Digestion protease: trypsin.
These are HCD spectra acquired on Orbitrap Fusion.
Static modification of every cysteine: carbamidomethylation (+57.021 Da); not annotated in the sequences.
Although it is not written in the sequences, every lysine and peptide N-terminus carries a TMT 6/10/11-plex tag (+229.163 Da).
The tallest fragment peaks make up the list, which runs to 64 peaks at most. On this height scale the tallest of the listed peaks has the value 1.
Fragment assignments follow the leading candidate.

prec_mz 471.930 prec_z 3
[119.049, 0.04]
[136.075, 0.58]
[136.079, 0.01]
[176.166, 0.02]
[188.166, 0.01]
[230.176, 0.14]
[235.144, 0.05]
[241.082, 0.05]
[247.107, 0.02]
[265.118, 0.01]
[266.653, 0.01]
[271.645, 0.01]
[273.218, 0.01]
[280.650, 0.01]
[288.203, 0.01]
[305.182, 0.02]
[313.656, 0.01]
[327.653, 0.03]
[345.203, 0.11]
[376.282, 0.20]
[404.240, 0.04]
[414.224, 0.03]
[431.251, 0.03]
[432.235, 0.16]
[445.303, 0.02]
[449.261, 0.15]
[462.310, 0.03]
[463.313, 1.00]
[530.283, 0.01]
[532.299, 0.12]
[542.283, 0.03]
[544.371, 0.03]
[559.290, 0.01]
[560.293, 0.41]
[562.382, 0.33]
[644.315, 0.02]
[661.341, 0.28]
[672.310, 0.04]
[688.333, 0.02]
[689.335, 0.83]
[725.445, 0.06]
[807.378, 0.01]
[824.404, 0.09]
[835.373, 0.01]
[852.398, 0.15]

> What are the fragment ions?
y1 376.282
y2 463.313
y3 562.382
y4 725.445
b1 345.203
b2 432.235
b3 560.293
b4 689.335
b5 852.398
y2-H2O 445.303
y3-H2O 544.371
b2-H2O 414.224
b3-H2O 542.283
b4-NH3 672.310
b5-NH3 835.373
a2 404.240
a3 532.299
a4 661.341
a5 824.404
imm. Y 136.075

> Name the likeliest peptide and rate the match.
DSQEYVSK
Assignment confidence: very strong, 99%

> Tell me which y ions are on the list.
y1, y2, y3 and y4.